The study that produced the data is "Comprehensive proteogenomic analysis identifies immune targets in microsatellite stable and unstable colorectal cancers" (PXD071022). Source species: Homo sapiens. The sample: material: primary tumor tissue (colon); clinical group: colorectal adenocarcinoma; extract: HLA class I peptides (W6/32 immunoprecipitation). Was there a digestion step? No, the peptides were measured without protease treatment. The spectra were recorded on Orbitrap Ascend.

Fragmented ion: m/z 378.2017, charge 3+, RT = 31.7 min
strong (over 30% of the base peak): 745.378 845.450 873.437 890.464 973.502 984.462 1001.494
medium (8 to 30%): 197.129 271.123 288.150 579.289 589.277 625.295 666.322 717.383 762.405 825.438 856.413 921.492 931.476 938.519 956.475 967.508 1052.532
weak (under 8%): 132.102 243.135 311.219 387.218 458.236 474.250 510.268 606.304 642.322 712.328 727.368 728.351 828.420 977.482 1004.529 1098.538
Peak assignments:
| m/z | ion |
|---|---|
| 132.102 | y(1) |
| 243.135 | y(2)-NH3 |
| 271.123 | b(2)-NH3 |
| 288.150 | b(2) |
| 387.218 | b(3) |
| 458.236 | int. RVSD |
| 474.250 | b(4) |
| 589.277 | b(5) |
| 642.322 | y(5)-NH3 |
| 717.383 | a(6) |
| 727.368 | b(6)-H2O |
| 728.351 | b(6)-NH3 |
| 745.378 | b(6) |
| 828.420 | y(7)-NH3 |
| 845.450 | y(7) |
| 856.413 | b(7)-NH3 |
| 873.437 | b(7) |
| 973.502 | a(8) |
| 984.462 | b(8)-NH3 |
| 1001.494 | b(8) |
Proposed sequence: MRVSDRQQL [0.99]
Modified residues: none
Mass error: +1.2 ppm
Share of listed intensity explained: 69%
Bond coverage: 7 of 8
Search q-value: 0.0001
From protein: Activating transcription factor 7-interacting protein 1 (ATF7IP, Q6VMQ6)
Location: 18-26
Species: Homo sapiens
Observed mass: 1131.583 Da